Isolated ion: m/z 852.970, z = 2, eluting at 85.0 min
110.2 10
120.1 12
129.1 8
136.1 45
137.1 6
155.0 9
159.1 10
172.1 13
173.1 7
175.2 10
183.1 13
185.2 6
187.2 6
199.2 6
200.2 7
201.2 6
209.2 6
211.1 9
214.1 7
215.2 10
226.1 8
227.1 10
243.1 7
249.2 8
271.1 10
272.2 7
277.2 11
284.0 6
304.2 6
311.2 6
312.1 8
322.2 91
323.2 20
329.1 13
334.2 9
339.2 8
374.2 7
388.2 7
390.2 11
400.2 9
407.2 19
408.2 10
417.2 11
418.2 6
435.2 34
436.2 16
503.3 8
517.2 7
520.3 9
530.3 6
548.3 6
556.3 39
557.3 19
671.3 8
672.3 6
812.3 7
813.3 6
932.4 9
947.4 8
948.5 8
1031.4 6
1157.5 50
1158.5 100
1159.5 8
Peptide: TGYLIPIYLDGVAPGR
Certainty: 99%
Could also be: n/a
Intensity explained: 48%
Backbone bonds with an ion: 10 of 15
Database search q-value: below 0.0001
Protein: Uncharacterized protein (SPN3US_0185, G5DES8)
Peak identities: imm Y (136.1) | b2 (159.1) | y1 (175.2) | y2-H2O (214.1) | b3-H2O (304.2) | y3-H2O (311.2) | y3-NH3 (312.1) | b3 (322.2) | y3 (329.1) | y4 (400.2) | a4 (407.2) | b4-H2O (417.2) | b4 (435.2) | a5 (520.3) | b5-H2O (530.3) | b5 (548.3) | y6 (556.3) | y6 isotope (557.3) | y7 (671.3) | y9 (947.4) | y11 (1157.5)

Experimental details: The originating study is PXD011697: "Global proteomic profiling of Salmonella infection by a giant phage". Sampled organism(s): Salmonella phage SPN3US. Recorded for this sample: material: cells; medium: M9CA medium with glucose. Digested with trypsin. The instrument in this experiment was Orbitrap Fusion Lumos. Fragment m/z values are accurate only to about 0.5.